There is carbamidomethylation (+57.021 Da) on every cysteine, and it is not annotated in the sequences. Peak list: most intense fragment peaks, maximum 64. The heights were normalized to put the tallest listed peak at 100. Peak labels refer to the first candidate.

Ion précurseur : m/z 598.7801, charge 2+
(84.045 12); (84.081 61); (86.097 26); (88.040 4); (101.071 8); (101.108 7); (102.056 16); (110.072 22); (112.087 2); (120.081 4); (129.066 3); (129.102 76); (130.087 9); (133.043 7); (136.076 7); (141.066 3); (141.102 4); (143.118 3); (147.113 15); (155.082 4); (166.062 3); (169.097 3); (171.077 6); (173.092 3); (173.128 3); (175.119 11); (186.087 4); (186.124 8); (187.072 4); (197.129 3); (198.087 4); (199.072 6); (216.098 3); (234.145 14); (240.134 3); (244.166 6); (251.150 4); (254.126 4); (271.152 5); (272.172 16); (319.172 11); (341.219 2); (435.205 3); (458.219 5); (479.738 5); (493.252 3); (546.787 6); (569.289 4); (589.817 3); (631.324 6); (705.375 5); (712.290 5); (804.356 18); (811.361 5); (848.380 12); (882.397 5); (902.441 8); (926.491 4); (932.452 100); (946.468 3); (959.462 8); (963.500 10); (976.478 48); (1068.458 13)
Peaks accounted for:
imm. K-NH3: 84.081
imm. D: 88.040
a1+: 101.108
imm. R-NH3: 112.087
imm. Y: 136.076
b2-NH3+: 169.097
y1+: 175.119
b2+: 186.124
y3+: 319.172
y6+: 712.290
y7+: 811.361
y8+: 882.397
y10+: 1068.458
Interpretation: KGQ[Deamidated]AVDYDGSR
Chance of being right: 0.90
Mods: deamidation on Q3 | Formula: C49H77N15O20 | Precursor mass error: -1.1 ppm | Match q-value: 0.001 | From protein: Protein disulfide-isomerase A4 (Pdia4, P08003) | Observed mass: 1195.546 Da

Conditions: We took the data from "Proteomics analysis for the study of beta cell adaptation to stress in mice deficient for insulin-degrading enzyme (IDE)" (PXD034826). The sample was obtained from Mus musculus. The sample: strain: NOD; material: pancreatic islets. Peptides were produced with trypsin as the protease. Instrument used: timsTOF. Charge deconvolution was applied to those fragments whose charge was readable.